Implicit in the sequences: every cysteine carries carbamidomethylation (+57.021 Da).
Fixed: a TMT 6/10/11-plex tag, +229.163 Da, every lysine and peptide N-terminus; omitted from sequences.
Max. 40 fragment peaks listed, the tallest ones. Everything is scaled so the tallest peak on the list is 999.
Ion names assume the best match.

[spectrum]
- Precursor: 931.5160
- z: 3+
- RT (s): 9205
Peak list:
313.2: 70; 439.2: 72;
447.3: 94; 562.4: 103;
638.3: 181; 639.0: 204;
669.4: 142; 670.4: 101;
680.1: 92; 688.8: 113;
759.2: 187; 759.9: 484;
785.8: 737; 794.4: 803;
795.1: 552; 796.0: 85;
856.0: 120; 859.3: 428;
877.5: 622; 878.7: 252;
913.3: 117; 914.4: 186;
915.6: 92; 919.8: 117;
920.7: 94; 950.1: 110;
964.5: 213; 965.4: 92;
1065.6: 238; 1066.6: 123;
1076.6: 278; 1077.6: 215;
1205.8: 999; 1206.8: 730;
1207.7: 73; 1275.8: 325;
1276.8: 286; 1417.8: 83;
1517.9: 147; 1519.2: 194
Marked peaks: 447.3 (y2), 562.4 (y3), 877.5 (y6), 439.2 (y6++), 964.5 (y7), 1065.6 (y8), 1275.8 (y10), 638.3 (y10++), 688.8 (y11++), 794.4 (y13++), 859.3 (y14++), 669.4 (b4), 1076.6 (b7), 1205.8 (b8), 1517.9 (b11), 759.9 (b11++), 680.1 (y11-H2O++), 856.0 (b13-H2O++ or b13-NH3++), 878.7 (y6 isotope), 965.4 (y7 isotope), 1066.6 (y8 isotope), 1077.6 (b7 isotope), 1206.8 (b8 isotope), 1276.8 (y10 isotope)
Peptide call: VILNPFYEPNTPITSPAFDAK - secure
Modifications: only the fixed ones
Chemical formula: C126[13C]8H204N26[15N]2O36
Theoretical neutral mass: 2791.5202 Da
Mass error: +2.1 ppm
Matched intensity: 70%
Backbone bonds with an ion: 10 of 20
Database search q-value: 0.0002
Protein: Trafficking protein particle complex subunit (PAPYR_4276, A0ABQ8UPV2)
Location: 105-125
Organism: Paratrimastix pyriformis
Observed mass: 2791.526 Da

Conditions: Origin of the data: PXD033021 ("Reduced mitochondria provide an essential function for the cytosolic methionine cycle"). The sample comes from Paratrimastix pyriformis. Sample details: material: cells; tmt channels: differential centrifugation subcellular fractions (LOPIT). Proteolysis: trypsin. Fragment spectra were generated by CID and measured on Orbitrap Fusion. MS2 resolution: low (0.5 m/z tolerance).